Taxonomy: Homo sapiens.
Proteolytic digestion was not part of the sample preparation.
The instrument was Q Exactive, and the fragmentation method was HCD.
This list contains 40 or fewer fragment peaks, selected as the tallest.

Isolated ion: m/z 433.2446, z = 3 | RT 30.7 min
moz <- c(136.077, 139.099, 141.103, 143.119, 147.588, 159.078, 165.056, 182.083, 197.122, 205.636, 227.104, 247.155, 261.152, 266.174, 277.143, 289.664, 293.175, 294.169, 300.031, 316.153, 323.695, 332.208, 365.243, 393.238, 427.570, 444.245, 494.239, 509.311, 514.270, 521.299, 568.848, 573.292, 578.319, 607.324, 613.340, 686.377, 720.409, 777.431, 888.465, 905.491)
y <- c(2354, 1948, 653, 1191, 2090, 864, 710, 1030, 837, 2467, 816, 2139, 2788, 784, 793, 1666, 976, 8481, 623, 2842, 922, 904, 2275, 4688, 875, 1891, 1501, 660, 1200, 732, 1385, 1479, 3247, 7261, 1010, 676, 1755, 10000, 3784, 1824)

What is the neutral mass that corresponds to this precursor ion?
1296.712 Da, i.e. (m/z − 1.00728) × 3.

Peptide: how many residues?
11 residues in total.

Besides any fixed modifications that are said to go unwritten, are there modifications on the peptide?
No modification to report.

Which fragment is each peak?
494.239: y4 | 607.324: y5 +L | 720.409: y6 +I | 777.431: y7 +G | 905.491: y8 +Q | 294.169: b2 +RH | 147.588: b2(2+) | 393.238: b3 +V | 197.122: b3(2+) | 521.299: b4 +Q | 261.152: b4(2+) | 578.319: b5 +G | 289.664: b5(2+) | 509.311: b9(2+) | 888.465: y8-NH3 | 444.245: y8-H2O(2+) | 277.143: b2-NH3 | 266.174: a2 | 365.243: a3 | 427.570: p-NH3(3+)

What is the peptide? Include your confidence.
{"RHVQGILRGFD": 0.99}

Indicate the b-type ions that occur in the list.
b2, b3, b4, b5 and b9.

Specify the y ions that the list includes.
y4, y5, y6, y7 and y8.

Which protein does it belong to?
Putative small nuclear ribonucleoprotein G-like protein 15 (SNRPGP15, A8MWD9), residues 25 to 35 (shared; other genes: 1).

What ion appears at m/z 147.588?
The peak at m/z 147.588 is assigned to b2(2+), which represents the first 2 residues (RH), charge 2+.